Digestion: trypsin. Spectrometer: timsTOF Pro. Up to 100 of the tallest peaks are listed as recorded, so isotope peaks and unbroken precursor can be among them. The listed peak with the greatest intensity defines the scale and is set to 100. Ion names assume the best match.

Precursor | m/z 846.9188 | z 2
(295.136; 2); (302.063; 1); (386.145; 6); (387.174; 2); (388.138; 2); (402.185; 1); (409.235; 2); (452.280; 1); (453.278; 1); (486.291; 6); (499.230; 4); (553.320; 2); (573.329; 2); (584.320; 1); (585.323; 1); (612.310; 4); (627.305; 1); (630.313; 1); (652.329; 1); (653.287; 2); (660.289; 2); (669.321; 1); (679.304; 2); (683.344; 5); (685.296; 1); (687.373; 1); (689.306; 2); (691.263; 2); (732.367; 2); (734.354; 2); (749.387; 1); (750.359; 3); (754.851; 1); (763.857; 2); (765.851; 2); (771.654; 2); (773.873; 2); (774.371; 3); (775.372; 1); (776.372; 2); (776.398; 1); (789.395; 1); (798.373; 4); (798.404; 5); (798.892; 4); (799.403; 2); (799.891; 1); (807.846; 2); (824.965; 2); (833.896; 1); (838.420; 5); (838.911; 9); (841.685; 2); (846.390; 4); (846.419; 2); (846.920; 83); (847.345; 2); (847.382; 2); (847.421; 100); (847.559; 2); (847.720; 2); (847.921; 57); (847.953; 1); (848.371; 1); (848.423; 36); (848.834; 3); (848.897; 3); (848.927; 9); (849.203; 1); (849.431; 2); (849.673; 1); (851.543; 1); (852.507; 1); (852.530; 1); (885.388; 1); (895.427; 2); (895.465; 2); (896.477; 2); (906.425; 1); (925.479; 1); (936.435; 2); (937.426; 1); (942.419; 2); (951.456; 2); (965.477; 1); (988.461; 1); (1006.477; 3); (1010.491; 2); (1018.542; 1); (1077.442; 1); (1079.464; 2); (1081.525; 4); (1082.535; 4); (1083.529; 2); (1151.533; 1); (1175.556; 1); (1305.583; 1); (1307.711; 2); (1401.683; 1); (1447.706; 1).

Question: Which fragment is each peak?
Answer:
486.29 → y4
573.33 → y5 +S
687.37 → y6 +N
895.47 → y8 +HA
1010.49 → y9 +D
1081.53 → y10 +A
1307.71 → y12 +LL
798.40 → y14 2+ +C(+57.02)Q
386.15 → b3 +PC(+57.02)Q
499.23 → b4 +L
612.31 → b5 +L
683.34 → b6 +A
798.37 → b7 +D
1006.48 → b9 +HA
773.87 → b14 2+
789.40 → y14-H2O 2+
988.46 → b9-H2O
584.32 → a5
838.42 → prec-NH3 2+
846.92 → prec 2+
774.37 → b14 2+ 13C
847.42 → prec 2+ 13C
847.92 → prec 2+ 13C2
848.42 → prec 2+ 13C3
1082.54 → y10 13C
1083.53 → y10 13C2

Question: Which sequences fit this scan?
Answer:
#1 PC(+57.02)QLLADHANSPNKK, probability 0.99

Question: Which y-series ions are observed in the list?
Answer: y4, y5, y6, y8, y9, y10, y12 and y14.

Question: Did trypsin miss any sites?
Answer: 1, on the C-terminal side of K14.

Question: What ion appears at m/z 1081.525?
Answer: Identity of m/z 1081.525: y10 - the last 10 residues (ADHANSPNKK), charge 1+.

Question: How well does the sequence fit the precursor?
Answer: The error is -10.8 ppm relative to the theoretical m/z of 846.9279.